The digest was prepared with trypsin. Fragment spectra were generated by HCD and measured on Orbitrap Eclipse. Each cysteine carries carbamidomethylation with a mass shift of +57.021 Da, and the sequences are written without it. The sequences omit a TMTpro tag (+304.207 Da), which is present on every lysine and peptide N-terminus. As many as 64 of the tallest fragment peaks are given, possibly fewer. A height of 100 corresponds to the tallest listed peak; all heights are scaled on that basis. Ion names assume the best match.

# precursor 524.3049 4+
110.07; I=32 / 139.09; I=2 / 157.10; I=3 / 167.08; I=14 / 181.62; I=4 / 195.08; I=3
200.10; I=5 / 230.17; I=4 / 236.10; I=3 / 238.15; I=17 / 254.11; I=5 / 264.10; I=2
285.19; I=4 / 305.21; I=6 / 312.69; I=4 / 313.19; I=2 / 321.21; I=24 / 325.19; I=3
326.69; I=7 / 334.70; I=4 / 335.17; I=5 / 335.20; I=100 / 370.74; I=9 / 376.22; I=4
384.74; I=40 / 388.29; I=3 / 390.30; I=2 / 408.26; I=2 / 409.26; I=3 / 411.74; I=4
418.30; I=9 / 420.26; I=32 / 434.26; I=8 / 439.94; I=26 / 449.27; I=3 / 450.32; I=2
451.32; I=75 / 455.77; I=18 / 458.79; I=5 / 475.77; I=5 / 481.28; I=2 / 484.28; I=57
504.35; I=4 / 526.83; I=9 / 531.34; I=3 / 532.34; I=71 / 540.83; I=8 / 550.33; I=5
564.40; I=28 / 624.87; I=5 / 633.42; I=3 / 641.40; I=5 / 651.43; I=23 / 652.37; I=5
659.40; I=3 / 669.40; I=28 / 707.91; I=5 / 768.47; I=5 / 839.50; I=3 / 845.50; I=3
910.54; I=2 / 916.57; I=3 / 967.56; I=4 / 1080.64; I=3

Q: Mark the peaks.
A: y(1) at 451.32, y(2) at 564.40, y(3) at 651.43, b(1) at 418.30, b(2) at 532.34, b(3) at 669.40, b(3)++ at 335.20, b(4) at 768.47, b(4)++ at 384.74, b(5) at 839.50, b(5)++ at 420.26, b(6) at 910.54, b(6)++ at 455.77, b(7) at 967.56, b(7)++ at 484.28, b(8) at 1080.64, b(8)++ at 540.83, y(3)-H2O at 633.42, y(5)-H3PO4++ at 409.26, y(6)-H3PO4 at 916.57, y(6)-H3PO4++ at 458.79, b(3)-NH3 at 652.37, b(3)-NH3++ at 326.69, b(4)-NH3++ at 376.22, b(5)-NH3++ at 411.74, b(7)-NH3++ at 475.77, b(10)-H3PO4++ at 624.87, a(1) at 390.30, a(2) at 504.35, a(3) at 641.40, AAG internal at 200.10, AAGL internal at 313.19, immonium H at 110.07, whole tag at 305.21

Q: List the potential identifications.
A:
#1 LNHVAAGLVS(+79.97)PSLK, confident

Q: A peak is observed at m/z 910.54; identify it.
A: The peak at m/z 910.54 is the ion b(6), which here means the first 6 residues (LNHVAA), charge 1+.

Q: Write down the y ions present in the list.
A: y1, y2 and y3.

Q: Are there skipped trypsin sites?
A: No site was missed.